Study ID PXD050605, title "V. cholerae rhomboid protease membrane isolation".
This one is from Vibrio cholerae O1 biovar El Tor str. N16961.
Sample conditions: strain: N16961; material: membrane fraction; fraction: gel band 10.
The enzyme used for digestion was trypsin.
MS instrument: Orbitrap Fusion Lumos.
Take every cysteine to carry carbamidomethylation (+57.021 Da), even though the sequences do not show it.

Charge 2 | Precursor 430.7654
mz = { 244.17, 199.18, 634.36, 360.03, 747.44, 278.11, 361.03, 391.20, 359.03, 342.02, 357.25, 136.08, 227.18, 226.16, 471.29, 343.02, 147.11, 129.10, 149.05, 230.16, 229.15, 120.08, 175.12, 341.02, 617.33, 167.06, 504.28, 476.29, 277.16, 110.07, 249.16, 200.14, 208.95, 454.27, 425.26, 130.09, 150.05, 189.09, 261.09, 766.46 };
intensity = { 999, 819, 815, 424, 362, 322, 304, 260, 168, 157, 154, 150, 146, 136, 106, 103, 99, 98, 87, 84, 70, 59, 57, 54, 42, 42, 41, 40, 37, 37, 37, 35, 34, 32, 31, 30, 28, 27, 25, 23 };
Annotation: 129.10 (y1-H2O), 130.09 (y1-NH3), 136.08 (imm Y), 147.11 (y1), 199.18 (a2), 226.16 (y2-H2O), 227.18 (b2), 244.17 (y2), 249.16 (internal LY-CO), 277.16 (internal LY), 278.11 (internal YN), 357.25 (y3), 391.20 (internal LYN), 454.27 (y4-NH3), 471.29 (y4), 476.29 (a4), 504.28 (b4), 617.33 (y5-NH3), 634.36 (y5), 747.44 (y6)
Match: LLYNLPK
ID confidence: 99%
Also possible: none
Mods: none
Calculated mass: 859.5167 Da
From protein: Homoserine O-succinyltransferase (metAS, Q9KRM5)
Residues: 151-157
Neutral mass: 859.516 Da